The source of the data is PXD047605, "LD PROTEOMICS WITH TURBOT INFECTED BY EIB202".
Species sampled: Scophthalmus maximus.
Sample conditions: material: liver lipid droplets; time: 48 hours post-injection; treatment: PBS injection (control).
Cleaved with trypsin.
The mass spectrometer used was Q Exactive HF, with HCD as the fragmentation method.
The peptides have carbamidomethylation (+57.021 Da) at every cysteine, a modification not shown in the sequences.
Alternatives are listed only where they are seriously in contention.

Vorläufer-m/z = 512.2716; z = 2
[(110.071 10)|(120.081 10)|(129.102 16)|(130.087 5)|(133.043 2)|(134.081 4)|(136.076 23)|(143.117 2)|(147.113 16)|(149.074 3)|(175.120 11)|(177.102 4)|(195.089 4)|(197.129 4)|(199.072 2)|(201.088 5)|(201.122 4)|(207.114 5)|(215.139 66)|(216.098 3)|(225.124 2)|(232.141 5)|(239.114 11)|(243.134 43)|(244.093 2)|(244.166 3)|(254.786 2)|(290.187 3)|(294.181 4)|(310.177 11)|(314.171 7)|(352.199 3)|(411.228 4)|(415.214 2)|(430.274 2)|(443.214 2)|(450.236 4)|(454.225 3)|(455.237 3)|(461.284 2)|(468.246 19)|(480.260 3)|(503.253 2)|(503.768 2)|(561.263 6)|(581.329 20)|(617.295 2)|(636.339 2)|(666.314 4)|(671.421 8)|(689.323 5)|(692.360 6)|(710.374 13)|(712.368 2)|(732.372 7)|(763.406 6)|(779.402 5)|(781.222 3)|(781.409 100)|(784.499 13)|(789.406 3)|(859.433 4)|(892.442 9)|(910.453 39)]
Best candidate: LEAEIGTYK
How sure: almost certain
Mods: none
Chemical formula: C46H74N10O16
Theoretical neutral mass: 1022.5284 Da
Intensity explained: 69%
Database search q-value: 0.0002
Observed mass: 1022.529 Da
Order not fixed by the main ion series: none
What each peak is:
781.409: y7
215.139: a2
243.134: b2
910.453: y8
136.076: imm(Y)
581.329: y5
468.246: y4
129.102: y1-H2O
147.113: y1
710.374: y6
310.177: y2
892.442: y8-H2O
314.171: b3
763.406: y7-H2O
692.360: y6-H2O
130.087: y1-NH3
201.088: internal EA
450.236: y4-H2O
411.228: y3
443.214: b4
225.124: b2-H2O